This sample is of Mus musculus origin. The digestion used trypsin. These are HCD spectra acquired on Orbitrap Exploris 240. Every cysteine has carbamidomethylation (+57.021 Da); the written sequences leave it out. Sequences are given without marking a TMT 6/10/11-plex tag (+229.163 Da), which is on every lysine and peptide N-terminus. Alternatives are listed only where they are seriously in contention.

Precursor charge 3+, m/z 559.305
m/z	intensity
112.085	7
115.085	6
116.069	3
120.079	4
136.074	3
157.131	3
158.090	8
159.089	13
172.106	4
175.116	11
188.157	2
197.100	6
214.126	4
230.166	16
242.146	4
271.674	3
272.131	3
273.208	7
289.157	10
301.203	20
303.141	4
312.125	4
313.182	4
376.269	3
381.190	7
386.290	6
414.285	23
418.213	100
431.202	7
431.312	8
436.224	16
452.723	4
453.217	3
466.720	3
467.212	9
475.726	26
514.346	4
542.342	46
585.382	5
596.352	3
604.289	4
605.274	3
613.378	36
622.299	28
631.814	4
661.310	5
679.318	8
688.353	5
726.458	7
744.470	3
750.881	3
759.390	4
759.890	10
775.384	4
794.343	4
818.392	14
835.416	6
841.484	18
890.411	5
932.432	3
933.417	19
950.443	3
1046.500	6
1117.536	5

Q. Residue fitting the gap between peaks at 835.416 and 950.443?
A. A residue mass of 115.027, that of asparagine (N) with deamidation, matches the observed gap of 115.027.

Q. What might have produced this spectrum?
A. AIQALN(+0.98)GRWFGGR (secure, 99%)

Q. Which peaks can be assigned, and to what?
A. imm(R-NH3) = 112.085, imm(F) = 120.079, y1-NH3+ = 158.090, imm(W) = 159.089, y1+ = 175.116, y2-H2O+ = 214.126, tag ion = 230.166, internal-IQ = 242.146, y3-NH3+ = 272.131, a1+ = 273.208, y3+ = 289.157, b1+ = 301.203, y5-NH3++ = 303.141, internal-IQA = 313.182, y6-NH3++ = 381.190, a2+ = 386.290, b2+ = 414.285, y7++ = 418.213, y4+ = 436.224, y8-NH3++ = 467.212, y8++ = 475.726, a3+ = 514.346, b3+ = 542.342, a4+ = 585.382, b4-NH3+ = 596.352, y5-NH3+ = 605.274, b4+ = 613.378, y5+ = 622.299, y11++ = 631.814, y12++ = 688.353, b5+ = 726.458, y7-NH3+ = 818.392, y7+ = 835.416, b6+ = 841.484, y8-NH3+ = 933.417, y8+ = 950.443, y9-NH3+ = 1046.500, y10-NH3+ = 1117.536

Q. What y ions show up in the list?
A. y1, y3, y4, y5, y7, y8, y11 and y12.

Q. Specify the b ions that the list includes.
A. b1, b2, b3, b4, b5 and b6.